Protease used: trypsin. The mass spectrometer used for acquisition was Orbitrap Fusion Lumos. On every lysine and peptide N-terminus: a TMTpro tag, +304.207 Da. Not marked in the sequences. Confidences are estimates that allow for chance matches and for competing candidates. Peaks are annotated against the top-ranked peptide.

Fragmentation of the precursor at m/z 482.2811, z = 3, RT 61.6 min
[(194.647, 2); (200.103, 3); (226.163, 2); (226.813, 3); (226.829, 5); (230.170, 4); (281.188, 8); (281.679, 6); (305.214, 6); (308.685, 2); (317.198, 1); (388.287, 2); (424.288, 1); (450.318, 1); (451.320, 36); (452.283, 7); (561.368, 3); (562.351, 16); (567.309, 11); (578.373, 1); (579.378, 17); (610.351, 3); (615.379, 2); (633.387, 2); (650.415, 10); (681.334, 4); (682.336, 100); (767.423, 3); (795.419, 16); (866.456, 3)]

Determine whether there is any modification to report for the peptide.
No, none.

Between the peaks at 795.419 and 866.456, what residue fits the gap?
Peak-to-peak difference 71.037; matches alanine (A), residue mass 71.037.

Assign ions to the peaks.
{"451.32": "y1 +K", "226.16": "y1 2+", "579.38": "y2 +Q", "650.42": "y3 +A", "452.28": "b1 +F", "567.31": "b2 +D", "682.34": "b3 +D", "795.42": "b4 +I", "866.46": "b5 +A", "561.37": "y2-H2O", "562.35": "y2-NH3", "281.68": "y2-NH3 2+", "633.39": "y3-NH3", "317.20": "y3-NH3 2+", "424.29": "a1", "767.42": "a4", "200.10": "internal AQ", "305.21": "cleaved tag"}

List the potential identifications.
FDDIAQK
Confidence: very high